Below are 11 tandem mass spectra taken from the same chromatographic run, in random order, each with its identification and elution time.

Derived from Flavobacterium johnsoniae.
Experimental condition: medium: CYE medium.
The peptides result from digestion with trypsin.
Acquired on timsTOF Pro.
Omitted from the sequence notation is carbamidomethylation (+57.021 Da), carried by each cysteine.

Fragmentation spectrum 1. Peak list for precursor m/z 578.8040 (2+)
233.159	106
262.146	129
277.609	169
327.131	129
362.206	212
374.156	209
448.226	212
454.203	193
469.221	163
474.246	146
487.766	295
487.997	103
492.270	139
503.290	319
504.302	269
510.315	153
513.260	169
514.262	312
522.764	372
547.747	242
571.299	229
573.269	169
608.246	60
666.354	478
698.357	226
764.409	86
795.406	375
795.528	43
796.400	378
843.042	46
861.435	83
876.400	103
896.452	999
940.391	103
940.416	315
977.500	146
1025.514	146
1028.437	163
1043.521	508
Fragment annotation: {"503.290": "y4", "666.354": "y5 +Y", "795.406": "y6 +E", "896.452": "y7 +T", "1043.521": "y8 +F", "362.206": "b3 +IFT", "1025.514": "y8-H2O", "513.260": "y8-H2O++"}
Likeliest peptide: IFTEYQISR - near certain
RT (min): 45.9

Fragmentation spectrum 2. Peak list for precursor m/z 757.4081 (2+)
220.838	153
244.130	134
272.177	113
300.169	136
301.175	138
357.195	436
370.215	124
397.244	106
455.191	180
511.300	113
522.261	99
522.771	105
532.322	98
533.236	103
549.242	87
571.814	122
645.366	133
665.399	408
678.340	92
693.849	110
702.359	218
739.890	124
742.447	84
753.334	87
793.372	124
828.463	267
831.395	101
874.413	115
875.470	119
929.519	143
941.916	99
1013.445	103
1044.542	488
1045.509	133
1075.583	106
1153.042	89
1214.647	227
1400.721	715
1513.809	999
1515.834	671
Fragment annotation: {"665.399": "y6", "828.463": "y7 +Y", "929.519": "y8 +T", "1044.542": "y9 +D", "522.771": "y9++", "1214.647": "y11 +GI", "1400.721": "y12 +W", "300.169": "b2 +IW", "357.195": "b3 +G", "831.395": "b7-H2O", "272.177": "a2", "1513.809": "precursor", "244.130": "int. GSV"}
Likeliest peptide: IWGIDTYGSVFKK - near certain
RT (min): 70.2

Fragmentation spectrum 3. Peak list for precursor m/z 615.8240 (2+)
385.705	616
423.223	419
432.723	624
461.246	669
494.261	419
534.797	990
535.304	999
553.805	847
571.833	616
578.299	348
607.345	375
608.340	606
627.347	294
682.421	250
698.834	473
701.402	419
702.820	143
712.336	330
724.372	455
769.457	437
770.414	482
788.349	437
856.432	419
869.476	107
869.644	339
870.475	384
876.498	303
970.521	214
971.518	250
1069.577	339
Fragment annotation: {"423.223": "y3 +FEK", "494.261": "y4 +A", "607.345": "y5 +L", "770.414": "y6 +Y", "385.705": "y6++", "869.476": "y7 +V", "970.521": "y8 +T", "971.518": "y8 13C"}
Likeliest peptide: YPTVYLAFEK - near certain
RT (min): 68.4

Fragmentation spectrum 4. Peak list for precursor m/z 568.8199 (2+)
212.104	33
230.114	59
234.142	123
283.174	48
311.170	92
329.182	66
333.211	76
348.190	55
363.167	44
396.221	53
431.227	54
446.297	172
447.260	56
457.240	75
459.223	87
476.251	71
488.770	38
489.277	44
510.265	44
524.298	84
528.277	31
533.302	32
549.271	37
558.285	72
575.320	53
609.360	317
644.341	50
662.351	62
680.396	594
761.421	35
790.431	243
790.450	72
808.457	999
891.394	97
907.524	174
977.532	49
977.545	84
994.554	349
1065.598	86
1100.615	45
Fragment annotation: {"234.142": "y2 +SK", "333.211": "y3 +V", "446.297": "y4 +L", "609.360": "y5 +Y", "680.396": "y6 +A", "808.457": "y7 +Q", "907.524": "y8 +V", "994.554": "y9 +S", "1065.598": "y10 +A", "533.302": "y10++", "230.114": "b3 +AAS", "329.182": "b4 +V", "457.240": "b5 +Q", "528.277": "b6 +A", "790.450": "y7-H2O", "396.221": "y7-NH3++", "977.532": "y9-NH3", "524.298": "y10-H2O++", "212.104": "b3-H2O", "311.170": "b4-H2O", "510.265": "b6-H2O", "348.190": "int. AYL", "363.167": "int. QAY", "447.260": "int. AYLV", "476.251": "int. QAYL"}
Likeliest peptide: AASVQAYLVSK - near certain
RT (min): 43.9

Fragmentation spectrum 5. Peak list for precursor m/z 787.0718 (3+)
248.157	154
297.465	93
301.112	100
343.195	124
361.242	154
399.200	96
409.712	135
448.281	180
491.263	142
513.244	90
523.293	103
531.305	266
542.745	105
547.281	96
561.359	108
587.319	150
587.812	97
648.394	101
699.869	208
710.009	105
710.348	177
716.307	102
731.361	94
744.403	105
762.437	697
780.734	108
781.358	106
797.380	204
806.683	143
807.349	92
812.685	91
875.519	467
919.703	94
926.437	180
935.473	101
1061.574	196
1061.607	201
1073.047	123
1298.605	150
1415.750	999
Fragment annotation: {"248.157": "y2 +TK", "361.242": "y3 +L", "448.281": "y4 +S", "561.359": "y5 +I", "648.394": "y6 +S", "762.437": "y7 +N", "875.519": "y8 +I", "1061.607": "y9 +W", "531.305": "y9++", "1415.750": "y12 +PQE", "935.473": "y16++", "1073.047": "y18++ +QF", "343.195": "b3 +TIQ", "547.281": "b5 +FG", "710.348": "b6 +Y", "797.380": "b7 +S", "1298.605": "b11", "587.319": "y10-NH3++", "699.869": "y12-NH3++", "926.437": "b8-H2O"}
Likeliest peptide: TIQFGYSFPQEWINSISLTK - near certain
RT (min): 82.4

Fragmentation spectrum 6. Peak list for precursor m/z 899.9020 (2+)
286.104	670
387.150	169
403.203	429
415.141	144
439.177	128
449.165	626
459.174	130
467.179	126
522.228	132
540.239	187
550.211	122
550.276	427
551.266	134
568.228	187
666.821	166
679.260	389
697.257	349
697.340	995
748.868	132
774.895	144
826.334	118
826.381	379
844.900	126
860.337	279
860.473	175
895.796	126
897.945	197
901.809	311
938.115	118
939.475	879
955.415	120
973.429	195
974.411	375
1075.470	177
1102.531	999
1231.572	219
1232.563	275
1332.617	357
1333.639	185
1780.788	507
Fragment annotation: {"403.203": "y3 +NNR", "550.276": "y4 +F", "697.340": "y5 +F", "826.381": "y6 +E", "939.475": "y7 +L", "1102.531": "y8 +Y", "1231.572": "y9 +E", "1332.617": "y10 +T", "666.821": "y10++", "467.179": "b4", "568.228": "b5 +T", "697.257": "b6 +E", "860.337": "b7 +Y", "973.429": "b8 +L", "286.104": "b3-H2O", "449.165": "b4-H2O", "550.211": "b5-H2O", "679.260": "b6-H2O", "955.415": "b8-H2O"}
Likeliest peptide: DSTYTEYLEFFNNR - near certain
RT (min): 76.7

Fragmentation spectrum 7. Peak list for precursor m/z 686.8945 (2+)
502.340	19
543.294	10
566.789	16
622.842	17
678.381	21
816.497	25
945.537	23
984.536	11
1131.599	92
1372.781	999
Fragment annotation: {"502.340": "y4", "816.497": "y7 +GKE", "945.537": "y8 +E", "1131.599": "y10 +GE", "622.842": "y11++ +I", "984.536": "b9", "678.381": "precursor-NH3++", "1372.781": "precursor"}
Likeliest peptide: KIGEEGKELLTR - near certain
RT (min): 23.9

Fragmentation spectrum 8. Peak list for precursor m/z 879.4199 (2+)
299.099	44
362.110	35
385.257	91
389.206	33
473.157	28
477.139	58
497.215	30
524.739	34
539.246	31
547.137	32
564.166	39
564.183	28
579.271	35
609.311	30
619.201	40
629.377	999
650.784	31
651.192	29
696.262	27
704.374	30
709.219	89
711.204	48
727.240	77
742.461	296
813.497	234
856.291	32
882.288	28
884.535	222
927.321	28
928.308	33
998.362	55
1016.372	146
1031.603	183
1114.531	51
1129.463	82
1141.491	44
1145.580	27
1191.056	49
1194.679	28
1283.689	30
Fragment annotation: {"385.257": "y3 +PIR", "629.377": "y5 +PF", "742.461": "y6 +I", "813.497": "y7 +A", "884.535": "y8 +A", "1031.603": "y9 +F", "477.139": "b4", "564.166": "b5 +S", "727.240": "b6 +Y", "1016.372": "b9 +FAA", "1129.463": "b10 +I", "299.099": "b3-H2O", "709.219": "b6-H2O", "856.291": "b7-H2O", "927.321": "b8-H2O", "928.308": "b8-NH3", "998.362": "b9-H2O", "362.110": "int. NCS"}
Likeliest peptide: SDNCSYFAAIPFPIR - near certain
RT (min): 78.8

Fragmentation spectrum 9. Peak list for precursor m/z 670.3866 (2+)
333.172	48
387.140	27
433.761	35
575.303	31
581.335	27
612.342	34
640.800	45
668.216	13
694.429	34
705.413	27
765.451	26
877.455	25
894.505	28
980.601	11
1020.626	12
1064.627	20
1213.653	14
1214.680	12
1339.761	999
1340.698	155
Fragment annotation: {"333.172": "y3 +GEK", "575.303": "y5 +EL", "581.335": "b5", "694.429": "b6 +I", "765.451": "b7 +A", "894.505": "b8 +E", "1064.627": "b10 +LG", "612.342": "y11-NH3++", "1339.761": "precursor"}
Likeliest peptide: VLRPDIAELGEK - near certain
RT (min): 48.6

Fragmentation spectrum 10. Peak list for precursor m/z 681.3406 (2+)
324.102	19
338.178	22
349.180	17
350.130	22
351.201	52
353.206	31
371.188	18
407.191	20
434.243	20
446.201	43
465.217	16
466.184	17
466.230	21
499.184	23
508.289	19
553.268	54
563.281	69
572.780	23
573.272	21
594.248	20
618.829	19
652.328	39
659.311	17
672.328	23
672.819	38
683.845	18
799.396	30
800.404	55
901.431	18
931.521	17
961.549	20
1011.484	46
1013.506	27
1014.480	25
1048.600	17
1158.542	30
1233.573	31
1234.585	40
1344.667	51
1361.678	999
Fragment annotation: {"351.201": "y3 +FGK", "466.230": "y4 +D", "652.328": "y6 +VS", "799.396": "y7 +F", "1233.573": "y11", "563.281": "b5", "1011.484": "b9", "1158.542": "b10 +F", "446.201": "b4-H2O", "672.328": "precursor-H2O++", "672.819": "precursor-NH3++", "1361.678": "precursor", "1234.585": "y11 13C"}
Likeliest peptide: KGYDVFVSDFGK - near certain
RT (min): 57.7

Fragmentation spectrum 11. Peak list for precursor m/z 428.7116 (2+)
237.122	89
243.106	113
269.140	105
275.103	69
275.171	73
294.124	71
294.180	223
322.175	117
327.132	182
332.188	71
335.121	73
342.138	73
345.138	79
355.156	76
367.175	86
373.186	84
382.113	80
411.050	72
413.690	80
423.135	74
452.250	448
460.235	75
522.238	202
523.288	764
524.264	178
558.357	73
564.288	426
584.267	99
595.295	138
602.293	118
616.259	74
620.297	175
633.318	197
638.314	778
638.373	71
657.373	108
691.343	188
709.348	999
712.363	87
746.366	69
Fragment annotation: {"294.180": "y2 +FK", "452.250": "y4 +GT", "523.288": "y5 +A", "638.314": "y6 +D", "709.348": "y7 +A", "620.297": "y6-H2O", "691.343": "y7-H2O", "345.138": "int. DAGT"}
Likeliest peptide: FADAGTFK - near certain
RT (min): 25.7